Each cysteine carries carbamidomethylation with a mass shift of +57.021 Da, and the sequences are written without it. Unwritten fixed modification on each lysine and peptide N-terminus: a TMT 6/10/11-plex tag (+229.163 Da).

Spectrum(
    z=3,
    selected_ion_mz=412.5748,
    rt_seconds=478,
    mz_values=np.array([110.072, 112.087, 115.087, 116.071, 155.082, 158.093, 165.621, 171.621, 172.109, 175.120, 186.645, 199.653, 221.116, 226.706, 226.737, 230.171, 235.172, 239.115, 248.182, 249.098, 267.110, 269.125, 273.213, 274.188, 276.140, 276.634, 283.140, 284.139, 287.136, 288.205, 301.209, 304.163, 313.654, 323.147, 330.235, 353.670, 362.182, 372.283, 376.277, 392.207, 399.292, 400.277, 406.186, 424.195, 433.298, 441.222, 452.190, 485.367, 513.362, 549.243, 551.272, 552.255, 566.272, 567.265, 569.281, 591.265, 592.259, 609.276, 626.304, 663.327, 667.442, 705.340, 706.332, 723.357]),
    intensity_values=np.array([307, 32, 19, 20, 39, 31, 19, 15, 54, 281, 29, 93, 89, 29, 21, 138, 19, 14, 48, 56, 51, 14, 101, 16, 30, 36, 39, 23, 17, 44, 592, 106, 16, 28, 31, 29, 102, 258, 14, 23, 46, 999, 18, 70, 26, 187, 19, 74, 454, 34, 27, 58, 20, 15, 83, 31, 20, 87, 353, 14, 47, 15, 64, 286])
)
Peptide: AVLPGQHER
Certainty: high
Other contenders: -
Elemental formula: C51[13C]4H91N16[15N]O15 | Share of listed intensity explained: 88% | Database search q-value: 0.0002 | Neutral mass: 1234.703 Da | Order not shown by the fragments: none
Fragment ions: 110.072 -> imm(H); 112.087 -> imm(R-NH3); 155.082 -> int. PG; 158.093 -> y1-NH3; 175.120 -> y1; 221.116 -> y3(2+); 230.171 -> intact tag; 239.115 -> int. HE-CO; 249.098 -> int. HE-H2O; 267.110 -> int. HE; 273.213 -> a1; 276.140 -> y4-H2O(2+); 276.634 -> y4-NH3(2+); 283.140 -> int. PGQ; 287.136 -> y2-NH3; 301.209 -> b1; 304.163 -> y2; 313.654 -> y5(2+); 323.147 -> int. GQH; 353.670 -> y6-NH3(2+); 362.182 -> y6(2+); 372.283 -> a2; 400.277 -> b2; 424.195 -> y3-NH3; 441.222 -> y3; 452.190 -> int. GQHE; 485.367 -> a3; 513.362 -> b3; 549.243 -> int. PGQHE; 551.272 -> y4-H2O; 552.255 -> y4-NH3; 569.281 -> y4; 609.276 -> y5-NH3; 626.304 -> y5; 667.442 -> b5; 705.340 -> y6-H2O; 706.332 -> y6-NH3; 723.357 -> y6

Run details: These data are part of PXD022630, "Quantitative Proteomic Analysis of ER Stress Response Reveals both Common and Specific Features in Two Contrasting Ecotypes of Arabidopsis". In terms of species, the sample is from Arabidopsis thaliana. The sample: material: whole seedlings. The digestion used trypsin. The instrument in this experiment was Q Exactive; ions were fragmented by HCD.